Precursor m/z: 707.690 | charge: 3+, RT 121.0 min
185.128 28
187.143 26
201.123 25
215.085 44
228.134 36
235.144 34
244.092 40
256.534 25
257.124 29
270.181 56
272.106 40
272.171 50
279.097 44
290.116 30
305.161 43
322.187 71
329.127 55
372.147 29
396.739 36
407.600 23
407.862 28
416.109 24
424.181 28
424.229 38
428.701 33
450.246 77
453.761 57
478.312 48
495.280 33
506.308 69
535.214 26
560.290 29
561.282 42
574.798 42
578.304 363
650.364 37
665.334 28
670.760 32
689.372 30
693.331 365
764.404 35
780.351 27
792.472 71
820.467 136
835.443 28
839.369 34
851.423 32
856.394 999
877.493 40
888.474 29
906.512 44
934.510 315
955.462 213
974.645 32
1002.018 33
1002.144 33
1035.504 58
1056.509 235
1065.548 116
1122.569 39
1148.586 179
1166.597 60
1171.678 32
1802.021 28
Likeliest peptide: IGVVHGSGIGGMTVYDQQFR
Estimated confidence: secure
Calculated monoisotopic mass: 2120.0473 Da
Backbone bonds with an ion: 13 of 19
Protein: 3-oxoacyl-[acyl-carrier-protein] synthase 2 (fabF, Q8KAN8)
Residues whose order the peaks leave open: I1-V3, V4-H5, G6-S7, G8-I9, F19-R20
Peak assignments: y2 322.187; y3 450.246; y4 578.304; y5 693.331; y6 856.394; y6++ 428.701; y7 955.462; y8 1056.509; b3 270.181; b5 506.308; b7 650.364; b9 820.467; b10 877.493; b11 934.510; b12 1065.548; b13 1166.597; y2-NH3 305.161; y4-H2O 560.290; y4-NH3 561.282; y6-NH3 839.369; b8-H2O 689.372; b13-H2O 1148.586; b13-H2O++ 574.798; a5 478.312; a9 792.472; a11 906.512; internal-TV 201.123; internal-GIG 228.134; internal-DQ 244.092; internal-QQ 257.124; internal-GMT-H2O 272.106; internal-YD 279.097; internal-GMT 290.116; internal-YDQQ 535.214

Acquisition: The sample was obtained from Chlorobaculum tepidum TLS. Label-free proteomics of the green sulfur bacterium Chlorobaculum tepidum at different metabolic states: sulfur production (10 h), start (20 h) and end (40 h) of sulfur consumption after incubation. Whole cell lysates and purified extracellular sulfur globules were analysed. Experimental condition: material: whole cell lysate; time: 40 hours post incubation. Protein digestion was performed with trypsin. The data were collected using HCD fragmentation.